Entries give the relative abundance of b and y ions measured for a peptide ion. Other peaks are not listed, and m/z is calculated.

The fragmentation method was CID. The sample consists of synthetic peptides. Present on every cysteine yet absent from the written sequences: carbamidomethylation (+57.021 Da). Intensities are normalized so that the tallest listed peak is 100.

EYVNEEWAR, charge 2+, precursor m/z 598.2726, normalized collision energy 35
175.119 6 y1
246.156 34 y2
281.143 1 y4++
293.113 13 b2
345.664 1 y5++
392.182 6 b3
402.685 7 y6++
432.235 69 y3
452.220 34 y7++
506.225 2 b4
533.751 2 y8++
561.278 81 y4
635.267 5 b5
690.321 45 y5
764.310 5 b6
804.363 100 y6
903.432 31 y7
950.389 4 b7
1021.426 3 b8
1066.495 1 y8

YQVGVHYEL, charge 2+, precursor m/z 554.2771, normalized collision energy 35
261.145 1 y2
281.137 1 y4++
292.129 69 b2
342.677 1 b6++
359.182 1 y6++
391.198 20 b3
408.716 1 y7++
424.208 5 y3
424.208 5 b7++
448.219 2 b4
472.745 3 y8++
488.730 32 b8++
547.287 2 b5
561.267 12 y4
660.335 3 y5
684.346 7 b6
717.357 53 y6
816.425 100 y7
847.410 5 b7
944.484 2 y8
976.452 8 b8

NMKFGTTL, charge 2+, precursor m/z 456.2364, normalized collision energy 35
132.102 2 y1
233.150 8 y2
246.091 29 b2
261.131 1 b4++
289.641 1 b5++
334.197 2 y3
340.165 3 b6++
374.186 12 b3
390.689 13 b7++
391.219 4 y4
399.215 9 y7++
521.254 4 b4
538.287 29 y5
578.276 2 b5
666.382 100 y6
679.323 7 b6
780.371 12 b7
797.423 4 y7

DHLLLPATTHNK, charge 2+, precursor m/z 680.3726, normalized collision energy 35
253.093 17 b2
261.156 1 y2
345.203 1 b6++
366.177 31 b3
384.704 1 y7++
398.215 1 y3
431.245 1 b8++
441.246 1 y8++
479.261 33 b4
499.262 3 y4
550.298 1 b10++
554.330 1 y10++
592.345 60 b5
600.310 2 y5
607.320 4 b11++
622.859 23 y11++
671.347 48 y6
689.398 1 b6
760.435 1 b7
768.400 100 y7
861.483 2 b8
881.484 39 y8
962.531 1 b9
994.568 32 y9
1099.589 2 b10
1107.652 15 y10
1213.632 1 b11

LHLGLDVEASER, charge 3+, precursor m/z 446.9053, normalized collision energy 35
175.119 7 y1
182.621 1 b3++
196.100 1 y3++
211.132 1 b4++
231.619 9 y4++
251.150 2 b2
267.674 1 b5++
296.140 18 y5++
304.162 15 y2
325.187 6 b6++
345.674 15 y6++
364.234 2 b3
374.721 63 b7++
391.194 72 y3
403.188 8 y7++
421.256 1 b4
439.243 86 b8++
462.231 100 y4
474.761 59 b9++
488.241 2 y9++
518.277 21 b10++
534.340 9 b5
544.783 3 y10++
582.798 3 b11++
591.273 55 y5
613.312 13 y11++
649.367 34 b6
690.342 3 y6
748.435 31 b7
805.369 1 y7
877.478 7 b8
918.453 1 y8
948.515 1 b9
975.474 1 y9

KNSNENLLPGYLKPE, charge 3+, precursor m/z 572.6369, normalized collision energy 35
187.108 1 y3++
243.145 1 b2
245.113 6 y2
287.135 1 b5++
325.181 1 y5++
330.177 1 b3
353.692 1 y6++
373.208 3 y3
457.241 58 b8++
458.761 11 y8++
486.292 4 y4
505.767 2 b9++
515.303 1 y9++
573.263 1 b5
615.809 4 b11++
636.845 1 y11++
649.356 4 y5
672.351 8 b12++
687.306 3 b6
693.867 1 y12++
706.377 6 y6
736.399 21 b13++
737.383 4 y13++
794.404 1 y14++
800.390 30 b7
803.430 100 y7
913.474 64 b8
916.514 3 y8
1010.527 1 b9
1029.598 1 y9
1067.548 1 b10
1143.641 1 y10
1230.611 1 b11
1343.695 1 b12

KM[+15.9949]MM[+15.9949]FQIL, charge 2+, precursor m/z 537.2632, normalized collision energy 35
245.186 8 y2
276.138 1 b2
351.145 1 b5++
373.245 4 y3
407.178 1 b3
415.174 11 b6++
471.716 100 b7++
520.313 4 y4
554.214 3 b4
667.348 1 y5
701.282 7 b5
798.389 1 y6
829.341 26 b6
942.425 7 b7
945.424 1 y7

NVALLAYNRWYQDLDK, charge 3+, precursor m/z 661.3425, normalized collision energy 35
214.119 4 b2
262.140 1 y2
285.156 2 b3
375.224 1 y3
391.190 1 y6++
398.240 2 b4
484.230 1 y7++
490.251 1 y4
508.288 1 b9++
511.324 2 b5
562.280 1 y8++
582.361 2 b6
601.327 1 b10++
618.309 1 y5
619.302 2 y9++
682.859 1 b11++
700.833 6 y10++
736.352 12 y11++
745.424 1 b7
746.888 1 b12++
781.373 1 y6
792.894 17 y12++
804.402 1 b13++
849.436 16 y13++
859.467 1 b8
860.944 1 b14++
884.954 100 y14++
918.457 1 b15++
967.452 1 y7
1015.568 1 b9
1123.553 1 y8
1201.648 1 b10
1364.711 1 b11

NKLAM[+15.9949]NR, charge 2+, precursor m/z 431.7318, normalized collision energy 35
175.119 9 y1
214.137 1 b4++
243.145 31 b2
254.121 2 y4++
287.655 2 b5++
289.162 4 y2
310.663 2 y5++
356.229 39 b3
374.710 27 y6++
427.266 2 b4
436.197 2 y3
507.234 75 y4
574.302 3 b5
620.318 100 y5
688.345 3 b6
748.413 64 y6

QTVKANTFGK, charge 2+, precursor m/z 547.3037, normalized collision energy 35
204.134 38 y2
230.114 24 b2
329.182 14 b3
351.203 24 y3
372.206 3 b7++
383.216 23 y7++
432.751 34 y8++
445.740 31 b8++
452.250 16 y4
474.251 83 b9++
483.274 69 y9++
566.293 47 y5
637.330 99 y6
642.357 11 b6
743.405 13 b7
765.425 93 y7
864.494 100 y8
890.473 31 b8
947.495 35 b9
965.541 30 y9

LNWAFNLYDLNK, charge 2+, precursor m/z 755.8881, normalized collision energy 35
228.134 7 b2
261.156 8 y2
374.240 11 y3
383.211 1 y6++
414.214 21 b3
440.232 5 y7++
485.251 19 b4
489.267 41 y4
513.766 1 y8++
549.285 1 y9++
632.319 18 b5
642.325 57 y10++
652.330 57 y5
699.346 9 y11++
746.362 12 b6
765.414 20 y6
859.446 16 b7
879.457 68 y7
1022.509 11 b8
1026.526 100 y8
1097.563 60 y9
1137.536 9 b9
1250.620 8 b10
1283.642 43 y10
1364.663 5 b11
1397.685 1 y11

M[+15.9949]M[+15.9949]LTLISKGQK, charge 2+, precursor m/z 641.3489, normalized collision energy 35
274.164 3 y5++
275.171 19 y2
295.078 17 b2
330.706 15 y6++
332.193 24 y3
408.162 11 b3
460.288 63 y4
494.314 12 y9++
504.267 13 b9++
509.210 38 b4
547.320 61 y5
568.296 100 b10++
622.294 49 b5
660.404 30 y6
735.378 19 b6
773.488 43 y7
822.410 26 b7
874.536 50 y8
950.505 11 b8
987.620 35 y9
1007.526 11 b9
1134.655 17 y10
1135.585 30 b10